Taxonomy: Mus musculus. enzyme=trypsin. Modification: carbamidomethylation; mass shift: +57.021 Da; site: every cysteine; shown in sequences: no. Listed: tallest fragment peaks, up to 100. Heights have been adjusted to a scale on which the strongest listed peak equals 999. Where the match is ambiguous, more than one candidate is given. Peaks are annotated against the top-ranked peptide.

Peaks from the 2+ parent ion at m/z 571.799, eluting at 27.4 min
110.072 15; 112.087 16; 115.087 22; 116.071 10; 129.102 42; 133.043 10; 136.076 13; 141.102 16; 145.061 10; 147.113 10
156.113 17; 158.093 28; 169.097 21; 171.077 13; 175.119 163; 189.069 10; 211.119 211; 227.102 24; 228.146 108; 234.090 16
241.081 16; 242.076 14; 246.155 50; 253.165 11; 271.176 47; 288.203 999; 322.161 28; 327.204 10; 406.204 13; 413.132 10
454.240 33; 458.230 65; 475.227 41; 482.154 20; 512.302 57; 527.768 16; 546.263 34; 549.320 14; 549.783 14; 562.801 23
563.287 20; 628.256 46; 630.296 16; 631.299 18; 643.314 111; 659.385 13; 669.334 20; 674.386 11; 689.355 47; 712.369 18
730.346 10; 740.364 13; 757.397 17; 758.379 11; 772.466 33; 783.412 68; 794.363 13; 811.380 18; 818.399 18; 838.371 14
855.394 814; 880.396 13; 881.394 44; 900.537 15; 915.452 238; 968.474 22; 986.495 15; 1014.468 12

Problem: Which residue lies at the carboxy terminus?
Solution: It is arginine (R).

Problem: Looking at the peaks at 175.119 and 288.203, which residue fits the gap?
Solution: Between the peaks lies a gap of 113.084, matching leucine or isoleucine (L/I), for which the residue mass is 113.084.

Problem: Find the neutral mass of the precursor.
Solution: In daltons, 1141.583, from (m/z − 1.00728) × 2.

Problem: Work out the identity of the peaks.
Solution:
y1 +R	175.12
y2 +L	288.20
y6	689.36
y7 +E	818.40
y8 +P	915.45
y8++	458.23
b2 +AR	228.15
b4 +PE	454.24
b6 +TN	669.33
b7 +A	740.36
b8 +D	855.39
b9 +L	968.47
y1-NH3	158.09
y2-NH3	271.18
y9-NH3++	527.77
b2-NH3	211.12
b8-NH3	838.37
a7	712.37
prec-NH3++	563.29
int PE	227.10
int PETNAD	628.26
imm. R-NH3	112.09

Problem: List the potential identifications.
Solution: ARPETNADLR
Confidence: very strong, 99%

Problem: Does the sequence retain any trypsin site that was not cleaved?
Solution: Zero missed sites.

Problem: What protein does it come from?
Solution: Nectin-2 (Nectin2, P32507), residues 103 to 112.

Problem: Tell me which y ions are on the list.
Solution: y1, y2, y6, y7 and y8.

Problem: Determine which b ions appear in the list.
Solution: b2, b4, b6, b7, b8 and b9.